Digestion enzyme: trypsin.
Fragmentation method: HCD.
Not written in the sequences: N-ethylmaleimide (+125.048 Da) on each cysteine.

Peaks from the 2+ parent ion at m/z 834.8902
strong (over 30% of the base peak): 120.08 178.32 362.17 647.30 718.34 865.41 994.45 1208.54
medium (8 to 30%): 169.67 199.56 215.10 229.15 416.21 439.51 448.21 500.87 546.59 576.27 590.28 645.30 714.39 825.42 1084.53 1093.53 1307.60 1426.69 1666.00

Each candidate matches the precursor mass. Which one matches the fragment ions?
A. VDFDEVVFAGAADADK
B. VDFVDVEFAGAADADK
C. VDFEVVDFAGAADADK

B, namely VDFVDVEFAGAADADK.

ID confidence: high, 99%
Peaks accounted for: {"448.21": "y(4)", "590.28": "y(6) +AA", "647.30": "y(7) +G", "718.34": "y(8) +A", "865.41": "y(9) +F", "994.45": "y(10) +E", "1093.53": "y(11) +V", "1208.54": "y(12) +D", "1307.60": "y(13) +V", "215.10": "b(2) +VD", "362.17": "b(3) +F", "576.27": "b(5) +VD", "645.30": "y(13)-H2O²⁺", "120.08": "imm F"}